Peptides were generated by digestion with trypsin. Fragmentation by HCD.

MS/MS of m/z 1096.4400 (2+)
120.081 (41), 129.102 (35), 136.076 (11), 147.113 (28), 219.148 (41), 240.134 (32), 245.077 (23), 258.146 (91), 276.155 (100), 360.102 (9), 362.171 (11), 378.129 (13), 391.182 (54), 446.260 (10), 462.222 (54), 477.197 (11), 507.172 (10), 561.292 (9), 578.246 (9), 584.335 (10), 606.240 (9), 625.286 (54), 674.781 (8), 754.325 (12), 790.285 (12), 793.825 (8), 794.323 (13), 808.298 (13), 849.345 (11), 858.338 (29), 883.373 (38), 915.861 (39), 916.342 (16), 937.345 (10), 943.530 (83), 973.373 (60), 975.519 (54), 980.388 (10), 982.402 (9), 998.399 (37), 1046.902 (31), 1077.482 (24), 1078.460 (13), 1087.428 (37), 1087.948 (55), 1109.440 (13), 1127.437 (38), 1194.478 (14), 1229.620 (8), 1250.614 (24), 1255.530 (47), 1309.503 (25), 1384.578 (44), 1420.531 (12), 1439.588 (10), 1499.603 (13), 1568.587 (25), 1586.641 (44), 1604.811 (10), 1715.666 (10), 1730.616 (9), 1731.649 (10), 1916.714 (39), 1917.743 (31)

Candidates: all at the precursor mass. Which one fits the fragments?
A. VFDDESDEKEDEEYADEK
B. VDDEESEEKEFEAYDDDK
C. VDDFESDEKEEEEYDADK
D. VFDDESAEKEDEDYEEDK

Option: A; peptide: VFDDESDEKEDEEYADEK. The number of matched b and y ions is 27 for A, 2 for B, 16 for C and 13 for D.

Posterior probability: 99%
Peaks accounted for: 276.16 [y2], 258.15 [y2-H2O], 973.37 [y16^2], 625.29 [y5], 462.22 [y4], 391.18 [y3], 1255.53 [y10], 1384.58 [y11], 1586.64 [y13], 219.15 [a2], 120.08 [imm F], 1916.71 [b16], 915.86 [y15^2], 1127.44 [y9], 883.37 [y7], 1087.43 [parent-H2O^2], 998.40 [y8], 129.10 [y1-H2O], 1046.90 [y17^2], 858.34 [y14^2], 147.11 [y1], 1309.50 [b11], 245.08 [internal DE], 1194.48 [b10], 1499.60 [y12], 808.30 [b7], 1109.44 [y9-H2O], 794.32 [y13^2+i], 378.13 [internal FDD], 754.33 [y6], 790.29 [b7-H2O], 1420.53 [b12-H2O], 477.20 [b4], 849.35 [y14-H2O^2], 136.08 [imm Y], 362.17 [b3], 980.39 [y8-H2O], 1715.67 [y14], 507.17 [internal FDDE], 937.35 [b8], 606.24 [b5], 578.25 [a5], 360.10 [internal DDE], 793.83 [y13^2]